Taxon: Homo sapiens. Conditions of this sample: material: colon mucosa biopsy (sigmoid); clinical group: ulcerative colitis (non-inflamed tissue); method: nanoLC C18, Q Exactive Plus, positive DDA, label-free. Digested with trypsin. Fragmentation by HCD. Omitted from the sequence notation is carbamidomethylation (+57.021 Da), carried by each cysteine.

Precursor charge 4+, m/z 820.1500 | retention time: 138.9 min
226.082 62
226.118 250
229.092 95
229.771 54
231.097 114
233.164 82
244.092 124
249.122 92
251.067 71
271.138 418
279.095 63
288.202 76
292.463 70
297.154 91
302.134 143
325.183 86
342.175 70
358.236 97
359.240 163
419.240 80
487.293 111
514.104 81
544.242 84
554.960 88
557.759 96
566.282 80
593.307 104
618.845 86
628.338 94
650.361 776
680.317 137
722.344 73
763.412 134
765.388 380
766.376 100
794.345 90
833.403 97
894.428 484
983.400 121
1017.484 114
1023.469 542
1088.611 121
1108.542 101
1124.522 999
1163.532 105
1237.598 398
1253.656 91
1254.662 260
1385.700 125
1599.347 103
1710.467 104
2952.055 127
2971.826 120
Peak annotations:
- NE-H2O internal, 226.082
- NN internal, 229.092
- TE internal, 231.097
- NE internal, 244.092
- DY internal, 279.095
- y2, 288.202
- b3-H2O, 297.154
- VQN internal, 342.175
- y3, 359.240
- y4, 487.293
- y5, 650.361
- b6, 680.317
- y6, 765.388
- b7, 794.345
- b15^2, 833.403
- y7, 894.428
- y8, 1023.469
- b10, 1108.542
- y9, 1124.522
- y10, 1237.598
Proposed peptide: SVQNHNNKSVNESLNNLFITEEDYQALR at M+1
Posterior probability: 0.75
Alternative assignments: SVQNHNNKSVNESLNN(deam)LFITEEDYQALR 0.10
Protein's organism: Homo sapiens
Neutral mass: 3276.571 Da (M+1 peak)